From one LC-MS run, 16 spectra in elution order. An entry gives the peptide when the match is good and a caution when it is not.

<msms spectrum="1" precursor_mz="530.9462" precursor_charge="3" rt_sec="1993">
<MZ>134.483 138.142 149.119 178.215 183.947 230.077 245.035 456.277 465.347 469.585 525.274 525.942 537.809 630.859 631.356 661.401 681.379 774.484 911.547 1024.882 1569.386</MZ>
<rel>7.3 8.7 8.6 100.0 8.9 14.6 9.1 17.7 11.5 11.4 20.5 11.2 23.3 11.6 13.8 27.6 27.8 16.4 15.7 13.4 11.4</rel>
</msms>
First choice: DNTSVYHISGKK[GG]K
Conf.: 0.45
Other possibilities: DNTSVYHISGK[GG]KK [0.35]; DNTSVYHISGKKK[GG] [0.15]
The doubt is over which residue is modified.
From protein: Structural maintenance of chromosomes protein 4 (SMC4, Q9NTJ3)
Protein's organism: Homo sapiens
Identified fragments for the first candidate: 681.379 (y11²⁺), 661.401 (y5), 537.809 (y8²⁺), 525.274 (p-NH3³⁺), 456.277 (y7²⁺), 774.484 (y6), 911.547 (y7), 230.077 (b2), 631.356 (y10²⁺ iso1), 630.859 (y10²⁺)

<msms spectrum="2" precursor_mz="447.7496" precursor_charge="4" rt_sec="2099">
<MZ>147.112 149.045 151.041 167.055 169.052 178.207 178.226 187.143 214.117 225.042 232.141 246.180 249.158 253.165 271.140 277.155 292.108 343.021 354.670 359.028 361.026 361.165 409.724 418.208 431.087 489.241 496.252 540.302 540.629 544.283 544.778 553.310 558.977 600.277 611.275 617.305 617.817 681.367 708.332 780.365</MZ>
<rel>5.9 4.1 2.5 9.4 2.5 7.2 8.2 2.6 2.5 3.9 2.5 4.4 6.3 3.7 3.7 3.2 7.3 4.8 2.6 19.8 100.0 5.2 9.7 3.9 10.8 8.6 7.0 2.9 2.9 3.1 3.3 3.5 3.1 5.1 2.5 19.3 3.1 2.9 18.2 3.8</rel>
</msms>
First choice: IK[GG]AKPVNSKPDSAYR
Conf.: 0.75
Other possibilities: IKAK[GG]PVNSKPDSAYR [0.10]; IKAKPVNSK[GG]PDSAYR [0.05]
The doubt is over which residue is modified.
From protein: Fatty acid CoA ligase Acsl3 (ACSL3, O95573)
Protein's organism: Homo sapiens
Identified fragments for the first candidate: 617.305 (y11²⁺), 708.332 (y6), 496.252 (y4), 558.977 (y14³⁺), 681.367 (y12²⁺), 354.670 (y6²⁺), 611.275 (y5)

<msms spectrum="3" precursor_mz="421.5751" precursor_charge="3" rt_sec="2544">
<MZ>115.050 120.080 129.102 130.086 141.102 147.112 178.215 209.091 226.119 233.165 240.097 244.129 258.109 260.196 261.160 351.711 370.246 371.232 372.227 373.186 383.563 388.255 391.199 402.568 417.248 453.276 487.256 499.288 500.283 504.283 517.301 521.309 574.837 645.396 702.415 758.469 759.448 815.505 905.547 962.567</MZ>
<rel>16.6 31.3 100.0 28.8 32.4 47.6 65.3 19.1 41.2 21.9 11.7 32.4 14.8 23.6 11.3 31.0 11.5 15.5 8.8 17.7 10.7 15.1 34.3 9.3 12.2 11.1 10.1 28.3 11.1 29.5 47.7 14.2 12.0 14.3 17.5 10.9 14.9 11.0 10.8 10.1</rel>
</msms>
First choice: DKFLK[GG]EQIK
Conf.: 0.99
Other possibilities: none close
Mods: a diglycine remnant of ubiquitin on K5
Mass error: +0.3 ppm
Bond coverage: 7 of 8
From protein: Lupus La protein (SSB, P05455)
Protein's organism: Homo sapiens
Order taken from the database: D1-K2
Identified fragments: 129.102 (y1-H2O), 517.301 (y4), 147.112 (y1), 226.119 (b2-H2O), 391.199 (b3), 244.129 (b2), 120.080 (immonium F), 504.283 (b4), 130.086 (y1-NH3), 499.288 (y4-H2O), 260.196 (y2), 233.165 (internal FL-CO), 373.186 (b3-H2O), 371.232 (y3-NH3), 388.255 (y3), 759.448 (y5), 258.109 (internal EQ), 240.097 (internal EQ-H2O), 370.246 (y3-H2O), 261.160 (internal FL), 487.256 (b4-NH3)

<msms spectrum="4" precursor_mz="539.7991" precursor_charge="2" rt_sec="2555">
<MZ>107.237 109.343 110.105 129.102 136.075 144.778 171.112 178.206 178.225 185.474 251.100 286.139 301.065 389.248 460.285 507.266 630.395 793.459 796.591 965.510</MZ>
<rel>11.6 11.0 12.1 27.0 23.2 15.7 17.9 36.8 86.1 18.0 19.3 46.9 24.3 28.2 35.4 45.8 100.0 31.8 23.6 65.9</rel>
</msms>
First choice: LGDYGLAK[GG]K
Conf.: 0.98
Other possibilities: none close
Mods: a diglycine remnant of ubiquitin on K8
Mass error: +1.7 ppm
Bond coverage: 6 of 8
From protein: Serine/threonine-protein kinase Nek9 (NEK9, Q8TD19)
Protein's organism: Homo sapiens
Order taken from the database: G5-L6, K8-K9
Identified fragments: 630.395 (y5), 965.510 (y8), 286.139 (b3), 460.285 (y3), 793.459 (y6), 389.248 (y2), 129.102 (y1-H2O), 136.075 (immonium Y), 171.112 (b2)

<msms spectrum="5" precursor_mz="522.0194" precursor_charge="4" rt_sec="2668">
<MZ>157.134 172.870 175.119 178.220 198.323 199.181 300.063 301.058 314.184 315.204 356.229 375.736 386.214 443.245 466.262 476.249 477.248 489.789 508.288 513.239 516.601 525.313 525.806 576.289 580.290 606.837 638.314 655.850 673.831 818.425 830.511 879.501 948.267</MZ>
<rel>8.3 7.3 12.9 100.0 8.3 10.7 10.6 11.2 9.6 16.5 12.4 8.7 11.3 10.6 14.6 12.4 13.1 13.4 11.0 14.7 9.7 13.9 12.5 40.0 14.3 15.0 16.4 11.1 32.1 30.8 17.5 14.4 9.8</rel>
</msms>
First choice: K[GG]LENC[Carbamidomethyl]NYAVELGKHPAK
Conf.: 0.90
Other possibilities: none close
Mods: a diglycine remnant of ubiquitin on K1 and carbamidomethylation on C5
Mass error: +0.6 ppm
Bond coverage: 7 of 16
From protein: Plastin-3 (PLS3, P13797)
Protein's organism: Homo sapiens
Order taken from the database: K1-L2, E3-N6, L11-H14, P15-K17
Identified fragments: 315.204 (y3), 606.837 (y11²⁺), 879.501 (y8), 525.313 (y10²⁺), 489.789 (y9²⁺), 356.229 (b2), 375.736 (y7²⁺)

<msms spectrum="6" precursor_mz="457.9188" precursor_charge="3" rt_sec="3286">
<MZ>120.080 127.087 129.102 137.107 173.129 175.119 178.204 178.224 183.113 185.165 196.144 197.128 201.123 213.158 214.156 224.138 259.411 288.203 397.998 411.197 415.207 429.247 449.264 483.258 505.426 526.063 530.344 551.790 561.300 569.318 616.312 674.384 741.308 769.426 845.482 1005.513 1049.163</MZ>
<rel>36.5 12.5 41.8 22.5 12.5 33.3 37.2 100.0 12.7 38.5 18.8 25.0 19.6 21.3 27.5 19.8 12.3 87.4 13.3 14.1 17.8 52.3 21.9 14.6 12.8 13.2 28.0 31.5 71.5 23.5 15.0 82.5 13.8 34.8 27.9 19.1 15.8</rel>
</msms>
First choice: VLGPC[Carbamidomethyl]SDILK[GG]R
Conf.: 0.98
Other possibilities: none close
Mods: carbamidomethylation on C5 and a diglycine remnant of ubiquitin on K10
Mass error: +0.4 ppm
Bond coverage: 6 of 10
From protein: cAMP-dependent protein kinase type I-alpha regulatory subunit (PRKAR1A, P10644)
Protein's organism: Homo sapiens
Order taken from the database: V1-L2, S6-I8, L9-K10
Identified fragments: 185.165 (a2), 175.119 (y1), 551.790 (y8²⁺), 530.344 (y3), 845.482 (y6), 213.158 (b2), 1005.513 (y7)

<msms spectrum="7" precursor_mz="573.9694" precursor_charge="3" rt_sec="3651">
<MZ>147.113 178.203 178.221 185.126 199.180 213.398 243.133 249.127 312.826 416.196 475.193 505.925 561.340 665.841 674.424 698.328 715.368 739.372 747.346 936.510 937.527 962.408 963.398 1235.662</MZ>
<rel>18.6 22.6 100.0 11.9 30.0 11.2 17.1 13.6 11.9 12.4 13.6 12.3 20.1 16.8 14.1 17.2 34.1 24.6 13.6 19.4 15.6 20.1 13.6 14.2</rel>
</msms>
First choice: LENQEGIDFIK[GG]ATK
Conf.: 0.90
Other possibilities: none close
Mods: a diglycine remnant of ubiquitin on K11
Mass error: +1.4 ppm
Bond coverage: 6 of 13
From protein: Spindle and kinetochore-associated protein 3 (SKA3, Q8IX90)
Protein's organism: Homo sapiens
Order taken from the database: L1-E2, N3-Q4, E5-I7, D8-F9, K11-T13
Identified fragments: 739.372 (y12²⁺), 561.340 (y4), 936.510 (y7), 147.113 (y1), 243.133 (b2), 1235.662 (y10), 674.424 (y5)

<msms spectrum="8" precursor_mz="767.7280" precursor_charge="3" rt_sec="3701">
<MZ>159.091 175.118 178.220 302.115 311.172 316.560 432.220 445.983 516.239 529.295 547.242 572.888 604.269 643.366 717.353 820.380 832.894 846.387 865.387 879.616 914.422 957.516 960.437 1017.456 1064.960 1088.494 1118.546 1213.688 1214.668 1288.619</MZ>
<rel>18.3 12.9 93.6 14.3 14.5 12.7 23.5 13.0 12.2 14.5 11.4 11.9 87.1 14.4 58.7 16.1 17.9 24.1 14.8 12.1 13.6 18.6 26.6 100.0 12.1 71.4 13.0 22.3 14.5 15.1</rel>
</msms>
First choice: AKESLK[GG]ELSLAGNELGDEGAR
Conf.: 0.95
Other possibilities: none close
Mods: a diglycine remnant of ubiquitin on K6
Mass error: +0.6 ppm
Bond coverage: 11 of 20
From protein: Ribonuclease inhibitor (RNH1, P13489)
Protein's organism: Homo sapiens
Order taken from the database: A1-L5, K6-L8, S9-L10, E18-A20
Identified fragments: 1017.456 (y10), 604.269 (y6), 1088.494 (y11), 717.353 (y7), 960.437 (y9), 846.387 (y8), 432.220 (y4), 1213.688 (b10), 1288.619 (y13), 529.295 (b5), 311.172 (b3-H2O), 175.118 (y1), 547.242 (y5)

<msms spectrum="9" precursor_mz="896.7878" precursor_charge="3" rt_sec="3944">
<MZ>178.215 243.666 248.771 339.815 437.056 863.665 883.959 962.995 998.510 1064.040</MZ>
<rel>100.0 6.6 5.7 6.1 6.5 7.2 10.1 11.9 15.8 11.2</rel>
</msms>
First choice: AFTK[GG]MASAPASYGSTTTKPMGLLSR
Conf.: 0.60
Other possibilities: none close
Identified fragments: 998.510 (y20²⁺), 962.995 (y19²⁺), 1064.040 (y21²⁺), 883.959 (y17²⁺)

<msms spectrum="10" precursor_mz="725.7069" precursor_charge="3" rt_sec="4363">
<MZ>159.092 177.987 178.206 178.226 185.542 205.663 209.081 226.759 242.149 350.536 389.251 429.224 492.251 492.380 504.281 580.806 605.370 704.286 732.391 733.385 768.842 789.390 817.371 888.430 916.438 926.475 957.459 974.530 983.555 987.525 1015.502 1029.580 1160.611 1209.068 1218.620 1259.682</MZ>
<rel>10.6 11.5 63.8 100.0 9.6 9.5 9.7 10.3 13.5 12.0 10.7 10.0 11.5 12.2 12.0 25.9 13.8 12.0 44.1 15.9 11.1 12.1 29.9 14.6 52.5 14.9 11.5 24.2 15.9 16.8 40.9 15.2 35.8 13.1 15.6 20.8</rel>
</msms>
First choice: RTEDDSLVVWK[GG]EVDLTR
Conf.: 0.99
Other possibilities: none close
Mods: a diglycine remnant of ubiquitin on K11
Mass error: +1.0 ppm
Bond coverage: 8 of 16
From protein: Serine/threonine-protein kinase Nek9 (NEK9, Q8TD19)
Protein's organism: Homo sapiens
Order taken from the database: R1-S6, E12-V13, L15-R17
Identified fragments: 916.438 (b8), 732.391 (y6), 1015.502 (b9), 1160.611 (y8), 817.371 (b7), 580.806 (y8²⁺), 974.530 (y7), 1259.682 (y9), 704.286 (b6), 504.281 (y4), 389.251 (y3), 159.092 (immonium W), 429.224 (internal WK[GG])

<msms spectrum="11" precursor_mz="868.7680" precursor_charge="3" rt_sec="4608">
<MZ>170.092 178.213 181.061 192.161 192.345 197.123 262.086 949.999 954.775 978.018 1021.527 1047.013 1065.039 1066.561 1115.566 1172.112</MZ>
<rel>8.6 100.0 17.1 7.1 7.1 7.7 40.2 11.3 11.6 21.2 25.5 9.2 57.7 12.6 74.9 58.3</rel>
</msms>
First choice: NM[Oxidation]LTSSGASFTYVK[GG]EIEVWRR
Conf.: 0.90
Other possibilities: none close
Mods: oxidation on M2 and a diglycine remnant of ubiquitin on K14
Mass error: +0.7 ppm
Bond coverage: 5 of 20
From protein: E3 ubiquitin-protein ligase RNF213 (RNF213, Q63HN8)
Protein's organism: Homo sapiens
Order taken from the database: N1-M2, G7-R21
Identified fragments: 1115.566 (y18²⁺), 1172.112 (y19²⁺), 1065.039 (y17²⁺), 262.086 (b2), 1021.527 (y16²⁺), 978.018 (y15²⁺)

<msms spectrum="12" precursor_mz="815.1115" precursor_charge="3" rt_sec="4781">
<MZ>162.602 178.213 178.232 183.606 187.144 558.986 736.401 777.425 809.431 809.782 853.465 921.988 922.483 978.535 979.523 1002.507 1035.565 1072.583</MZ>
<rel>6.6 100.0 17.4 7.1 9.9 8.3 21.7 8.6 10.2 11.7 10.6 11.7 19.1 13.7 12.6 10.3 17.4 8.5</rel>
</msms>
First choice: LSSSIIHEIDSILGNKPYSK[GG]K
Conf.: 0.85
Other possibilities: none close
Mods: a diglycine remnant of ubiquitin on K20
Mass error: +0.3 ppm
Bond coverage: 5 of 20
From protein: Voltage-gated potassium channel subunit beta-2 (KCNAB2, Q13303)
Protein's organism: Homo sapiens
Order taken from the database: L1-I6, E8-L13, N15-K16, P17-K21
Identified fragments: 736.401 (y5), 922.483 (y15²⁺ iso1), 1035.565 (y8), 978.535 (y7), 921.988 (y15²⁺), 853.465 (y14²⁺), 809.431 (p-NH3³⁺)

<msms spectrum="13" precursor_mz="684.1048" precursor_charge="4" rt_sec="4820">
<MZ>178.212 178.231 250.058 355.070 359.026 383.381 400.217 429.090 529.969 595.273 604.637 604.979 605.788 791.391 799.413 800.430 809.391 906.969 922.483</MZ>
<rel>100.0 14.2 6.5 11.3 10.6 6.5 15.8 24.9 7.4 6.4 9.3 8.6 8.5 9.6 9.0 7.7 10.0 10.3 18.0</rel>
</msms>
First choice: EWAHATIIPK[GG]VLAMSGDPNYLHR
Conf.: 0.60
Other possibilities: none close
Identified fragments: 922.483 (b8), 400.217 (y6²⁺), 809.391 (b7), 791.391 (b7-H2O), 604.637 (y15³⁺), 799.413 (y6), 595.273 (b5)

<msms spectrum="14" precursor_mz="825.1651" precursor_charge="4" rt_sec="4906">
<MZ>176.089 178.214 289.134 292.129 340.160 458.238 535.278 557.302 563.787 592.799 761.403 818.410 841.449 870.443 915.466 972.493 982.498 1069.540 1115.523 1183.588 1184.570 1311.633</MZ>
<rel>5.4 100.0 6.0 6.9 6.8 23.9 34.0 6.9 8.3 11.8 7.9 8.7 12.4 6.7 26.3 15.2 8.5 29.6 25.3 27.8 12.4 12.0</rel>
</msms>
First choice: K[GG]ELEQVC[Carbamidomethyl]NPIISGLYQGAGGPGPGGFGAQGPK
Conf.: 0.90
Other possibilities: none close
Mods: a diglycine remnant of ubiquitin on K1 and carbamidomethylation on C7
Mass error: +2.0 ppm
Bond coverage: 11 of 31
From protein: Heat shock 70 kDa protein 1A (HSPA1A, P0DMV8)
Protein's organism: Homo sapiens
Order taken from the database: K1-V6, C7-N8, P9-Q16, G17-A18, G25-F26, G27-K32
Identified fragments: 535.278 (y12²⁺), 1069.540 (y12), 1183.588 (y14), 915.466 (y10), 1115.523 (b8), 458.238 (y10²⁺), 972.493 (y11), 841.449 (b6), 1311.633 (y16), 818.410 (y9), 563.787 (y13²⁺), 761.403 (y8), 557.302 (y6), 292.129 (internal YQ)

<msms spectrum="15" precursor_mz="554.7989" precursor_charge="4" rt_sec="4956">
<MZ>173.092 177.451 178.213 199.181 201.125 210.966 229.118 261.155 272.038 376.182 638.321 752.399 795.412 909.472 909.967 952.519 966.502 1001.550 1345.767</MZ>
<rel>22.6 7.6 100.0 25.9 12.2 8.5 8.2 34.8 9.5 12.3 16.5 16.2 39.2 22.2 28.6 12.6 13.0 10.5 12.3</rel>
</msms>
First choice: TALLDISC[Carbamidomethyl]VK[GG]HIIYVDNK
Conf.: 0.90
Other possibilities: none close
Mods: carbamidomethylation on C8 and a diglycine remnant of ubiquitin on K10
Mass error: -0.3 ppm
Bond coverage: 7 of 17
From protein: Long-chain-fatty-acid--CoA ligase 4 (ACSL4, O60488)
Protein's organism: Homo sapiens
Order taken from the database: T1-A2, D5-I6, S7-K10, H11-I13, Y14-V15, N17-K18
Identified fragments: 795.412 (y12²⁺), 261.155 (y2), 909.967 (y14²⁺ iso1), 173.092 (b2), 909.472 (y14²⁺), 638.321 (y5), 376.182 (y3), 1001.550 (y8)

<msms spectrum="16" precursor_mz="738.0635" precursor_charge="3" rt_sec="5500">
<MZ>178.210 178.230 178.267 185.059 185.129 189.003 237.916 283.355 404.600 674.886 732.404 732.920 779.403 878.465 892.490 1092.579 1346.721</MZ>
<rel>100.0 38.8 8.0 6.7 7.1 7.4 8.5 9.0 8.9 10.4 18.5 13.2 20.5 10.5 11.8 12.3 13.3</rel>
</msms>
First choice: KFVADGIFK[GG]AELNEFLTR
Conf.: 0.45
Other possibilities: K[GG]FVADGIFKAELNEFLTR [0.15]
The doubt is over which residue is modified.
Identified fragments for the first candidate: 779.403 (y6), 1092.579 (y9), 892.490 (y7), 878.465 (b8)

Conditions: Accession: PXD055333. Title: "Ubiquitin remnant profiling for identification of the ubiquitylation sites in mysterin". Sample source (organism): Homo sapiens. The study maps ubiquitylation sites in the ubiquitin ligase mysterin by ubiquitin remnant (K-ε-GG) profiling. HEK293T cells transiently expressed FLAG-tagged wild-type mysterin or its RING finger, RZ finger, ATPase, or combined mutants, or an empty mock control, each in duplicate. Sample details: strain: HEK293T; material: cells; genotype: mysterin RZ finger mutant (H4509A) overexpression; extract: K-ε-GG ubiquitin remnant peptide enrichment. Peptides were generated by digestion with trypsin. Fragmentation: HCD; instrument: Orbitrap Fusion Lumos.